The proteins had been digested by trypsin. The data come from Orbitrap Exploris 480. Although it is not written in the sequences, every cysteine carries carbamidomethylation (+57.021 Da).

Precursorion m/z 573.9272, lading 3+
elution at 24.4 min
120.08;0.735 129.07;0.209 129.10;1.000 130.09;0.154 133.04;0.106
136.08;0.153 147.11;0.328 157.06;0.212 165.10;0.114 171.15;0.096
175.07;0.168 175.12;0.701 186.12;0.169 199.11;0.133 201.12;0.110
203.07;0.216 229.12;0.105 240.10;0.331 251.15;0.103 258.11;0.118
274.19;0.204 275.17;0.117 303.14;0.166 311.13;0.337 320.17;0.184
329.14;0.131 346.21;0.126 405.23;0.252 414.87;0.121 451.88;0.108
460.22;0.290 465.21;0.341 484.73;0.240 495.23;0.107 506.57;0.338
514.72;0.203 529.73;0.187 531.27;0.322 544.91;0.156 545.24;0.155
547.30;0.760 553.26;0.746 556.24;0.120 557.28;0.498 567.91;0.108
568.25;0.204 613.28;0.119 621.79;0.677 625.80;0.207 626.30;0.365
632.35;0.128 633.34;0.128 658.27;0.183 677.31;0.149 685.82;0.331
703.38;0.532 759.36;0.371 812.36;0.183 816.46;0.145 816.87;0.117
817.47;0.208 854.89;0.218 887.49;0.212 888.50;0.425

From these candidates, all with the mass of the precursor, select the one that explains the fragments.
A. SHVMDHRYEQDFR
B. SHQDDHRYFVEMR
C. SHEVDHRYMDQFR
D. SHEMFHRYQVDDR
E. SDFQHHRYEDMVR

Option E.

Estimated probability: 99%
Assigned peaks:
120.08: imm F
136.08: imm Y
175.07: a2
175.12: y1
203.07: b2
274.19: y2
405.23: y3
484.73: y7++
506.57: y11+++
544.91: y12+++
553.26: y8++
568.25: prec-NH3+++
613.28: y9-NH3++
621.79: y9++
658.27: b10++
677.31: y10-NH3++
685.82: y10++
759.36: y11++
812.36: y6
816.87: y12++